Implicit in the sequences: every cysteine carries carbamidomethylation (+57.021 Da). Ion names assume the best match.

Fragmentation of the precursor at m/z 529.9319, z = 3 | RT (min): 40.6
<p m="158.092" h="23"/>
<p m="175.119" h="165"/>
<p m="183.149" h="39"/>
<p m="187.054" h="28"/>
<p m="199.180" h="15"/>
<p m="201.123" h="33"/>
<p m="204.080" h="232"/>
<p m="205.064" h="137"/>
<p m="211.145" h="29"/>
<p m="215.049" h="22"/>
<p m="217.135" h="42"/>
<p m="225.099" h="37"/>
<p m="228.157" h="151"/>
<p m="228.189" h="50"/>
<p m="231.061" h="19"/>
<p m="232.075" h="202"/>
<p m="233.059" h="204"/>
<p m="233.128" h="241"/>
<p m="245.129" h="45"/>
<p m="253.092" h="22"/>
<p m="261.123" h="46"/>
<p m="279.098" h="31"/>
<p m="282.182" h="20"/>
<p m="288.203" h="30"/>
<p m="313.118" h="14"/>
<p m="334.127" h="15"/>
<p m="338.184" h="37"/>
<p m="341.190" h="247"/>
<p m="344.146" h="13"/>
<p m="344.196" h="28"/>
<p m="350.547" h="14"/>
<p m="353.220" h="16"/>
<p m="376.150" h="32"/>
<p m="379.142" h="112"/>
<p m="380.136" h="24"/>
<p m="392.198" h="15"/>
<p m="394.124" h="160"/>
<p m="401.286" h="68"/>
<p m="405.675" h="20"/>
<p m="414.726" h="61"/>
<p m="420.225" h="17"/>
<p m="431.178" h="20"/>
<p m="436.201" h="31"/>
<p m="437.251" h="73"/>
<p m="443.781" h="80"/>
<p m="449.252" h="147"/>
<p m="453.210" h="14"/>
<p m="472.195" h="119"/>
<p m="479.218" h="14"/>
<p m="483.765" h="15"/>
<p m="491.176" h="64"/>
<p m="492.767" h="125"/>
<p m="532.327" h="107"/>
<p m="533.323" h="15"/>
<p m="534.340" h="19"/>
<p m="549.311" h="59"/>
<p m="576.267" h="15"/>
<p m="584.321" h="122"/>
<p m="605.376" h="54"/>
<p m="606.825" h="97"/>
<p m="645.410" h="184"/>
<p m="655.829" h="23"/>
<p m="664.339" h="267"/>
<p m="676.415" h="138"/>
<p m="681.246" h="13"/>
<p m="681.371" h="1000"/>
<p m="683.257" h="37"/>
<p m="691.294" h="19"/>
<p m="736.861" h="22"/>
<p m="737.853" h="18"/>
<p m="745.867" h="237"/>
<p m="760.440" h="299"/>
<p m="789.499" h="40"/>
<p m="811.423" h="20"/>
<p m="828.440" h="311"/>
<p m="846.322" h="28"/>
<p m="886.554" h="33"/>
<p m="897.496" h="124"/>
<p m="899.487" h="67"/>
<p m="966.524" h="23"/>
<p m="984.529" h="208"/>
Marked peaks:
| m/z | ion |
|---|---|
| 760.440 | y6 |
| 664.339 | y11++ |
| 233.128 | a2 |
| 745.867 | y12++ |
| 984.529 | y8 |
| 645.410 | y5 |
| 175.119 | y1 |
| 394.124 | internal YDD |
| 449.252 | y7++ |
| 492.767 | y8++ |
| 897.496 | y7 |
| 472.195 | b8++ |
| 532.327 | y4 |
| 606.825 | y10++ |
| 401.286 | y3 |
| 491.176 | b4 |
| 549.311 | y9++ |
| 261.123 | b2 |
| 338.184 | internal ISH |
| 376.150 | b3 |
| 288.203 | y2 |
| 158.092 | y1-NH3 |
| 966.524 | y8-H2O |
| 655.829 | y11-NH3++ |
| 736.861 | y12-H2O++ |
| 431.178 | internal DDIS |
| 405.675 | b7-H2O++ |
| 691.294 | b6 |
| 483.765 | y8-H2O++ |
| 453.210 | internal DISH |
| 344.146 | internal DDI |
Putative peptide: PYDDISHDLMLLR
Est. probability: 99%
PTMs: none; Monoisotopic mass: 1586.7763 Da; Order taken from the database: none

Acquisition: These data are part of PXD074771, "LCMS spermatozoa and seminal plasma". This one is from Equus caballus. Sample details: material: spermatozoa (semen pellet). The proteins were cleaved with trypsin. The peptide ions were fragmented by HCD; the mass spectrometer was Q Exactive HF.